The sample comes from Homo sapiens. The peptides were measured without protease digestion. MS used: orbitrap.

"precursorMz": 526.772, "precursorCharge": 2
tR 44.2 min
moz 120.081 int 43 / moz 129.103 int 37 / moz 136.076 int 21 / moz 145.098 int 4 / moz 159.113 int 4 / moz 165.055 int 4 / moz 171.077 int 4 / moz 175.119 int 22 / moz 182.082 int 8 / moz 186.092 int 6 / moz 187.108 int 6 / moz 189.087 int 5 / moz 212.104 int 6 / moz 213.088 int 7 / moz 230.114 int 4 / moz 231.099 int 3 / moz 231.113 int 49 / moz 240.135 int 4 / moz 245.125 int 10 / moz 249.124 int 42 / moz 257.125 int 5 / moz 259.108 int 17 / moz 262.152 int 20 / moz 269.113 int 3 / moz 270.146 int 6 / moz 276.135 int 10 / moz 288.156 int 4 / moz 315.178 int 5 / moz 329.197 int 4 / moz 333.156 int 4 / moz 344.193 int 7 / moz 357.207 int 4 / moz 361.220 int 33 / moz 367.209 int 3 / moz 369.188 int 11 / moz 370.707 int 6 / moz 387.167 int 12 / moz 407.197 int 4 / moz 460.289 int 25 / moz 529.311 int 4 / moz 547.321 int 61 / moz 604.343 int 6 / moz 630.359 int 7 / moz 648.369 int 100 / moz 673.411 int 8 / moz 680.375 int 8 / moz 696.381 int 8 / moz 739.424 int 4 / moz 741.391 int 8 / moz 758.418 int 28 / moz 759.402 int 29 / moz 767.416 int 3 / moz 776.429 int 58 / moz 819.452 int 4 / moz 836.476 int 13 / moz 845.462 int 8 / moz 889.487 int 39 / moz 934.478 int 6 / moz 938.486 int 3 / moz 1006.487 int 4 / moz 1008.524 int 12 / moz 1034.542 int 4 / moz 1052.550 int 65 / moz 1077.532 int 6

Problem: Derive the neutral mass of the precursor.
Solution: The neutral mass is 1051.529 Da, from (m/z − 1.00728) × 2.

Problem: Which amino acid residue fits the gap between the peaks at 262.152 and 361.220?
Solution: A gap of 99.068 fits valine (V), residue mass 99.068.

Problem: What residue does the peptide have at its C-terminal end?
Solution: It is arginine (R).

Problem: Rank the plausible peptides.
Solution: EFQTSVVSR
Posterior probability: 99%

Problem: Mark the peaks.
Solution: 175.119 = y1, 262.152 = y2, 361.220 = y3, 460.289 = y4, 547.321 = y5, 648.369 = y6, 776.429 = y7, 245.125 = y2-NH3, 344.193 = y3-NH3, 529.311 = y5-H2O, 630.359 = y6-H2O, 758.418 = y7-H2O, 759.402 = y7-NH3, 259.108 = b2-H2O, 387.167 = b3-H2O, 249.124 = a2, 159.113 = internal SV-CO, 171.077 = internal TS-H2O, 187.108 = internal SV, 189.087 = internal TS, 212.104 = internal QT-H2O, 230.114 = internal QT, 270.146 = internal TSV-H2O, 276.135 = internal FQ, 288.156 = internal TSV, 120.081 = F immonium

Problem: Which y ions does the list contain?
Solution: y1, y2, y3, y4, y5, y6 and y7.